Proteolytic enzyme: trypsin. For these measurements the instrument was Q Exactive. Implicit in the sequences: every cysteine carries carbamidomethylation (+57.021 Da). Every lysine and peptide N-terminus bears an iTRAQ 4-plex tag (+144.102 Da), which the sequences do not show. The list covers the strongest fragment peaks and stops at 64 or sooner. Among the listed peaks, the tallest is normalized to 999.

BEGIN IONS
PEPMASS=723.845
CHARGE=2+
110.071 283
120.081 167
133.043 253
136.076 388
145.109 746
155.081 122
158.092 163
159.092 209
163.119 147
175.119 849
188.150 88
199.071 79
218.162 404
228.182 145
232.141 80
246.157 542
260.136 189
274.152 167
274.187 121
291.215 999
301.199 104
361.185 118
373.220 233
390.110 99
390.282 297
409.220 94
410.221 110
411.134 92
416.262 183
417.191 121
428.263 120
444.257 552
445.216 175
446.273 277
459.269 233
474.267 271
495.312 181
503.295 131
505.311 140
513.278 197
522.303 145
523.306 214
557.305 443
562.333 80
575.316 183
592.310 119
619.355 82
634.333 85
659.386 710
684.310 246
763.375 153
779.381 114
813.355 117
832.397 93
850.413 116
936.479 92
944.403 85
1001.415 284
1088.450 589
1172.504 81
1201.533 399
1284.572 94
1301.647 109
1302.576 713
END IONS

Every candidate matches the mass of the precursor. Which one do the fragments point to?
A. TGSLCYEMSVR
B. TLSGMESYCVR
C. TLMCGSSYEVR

TLSGMESYCVR (B). b and y ion matches: 6 for A, 14 for B and 5 for C.

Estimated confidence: secure, 99%
Peak labels:
- y1, 175.119
- y2, 274.187
- y5, 684.310
- y6, 813.355
- y7, 944.403
- y8, 1001.415
- y9, 1088.450
- y10, 1201.533
- b1, 246.157
- b3, 446.273
- b4, 503.295
- b5, 634.333
- b6, 763.375
- b7, 850.413
- y1-NH3, 158.092
- y3-NH3, 417.191
- b3-H2O, 428.263
- b7-H2O, 832.397
- a1, 218.162
- internal SYC, 411.134
- immonium C(cam), 133.043
- immonium Y, 136.076
- whole tag, 145.109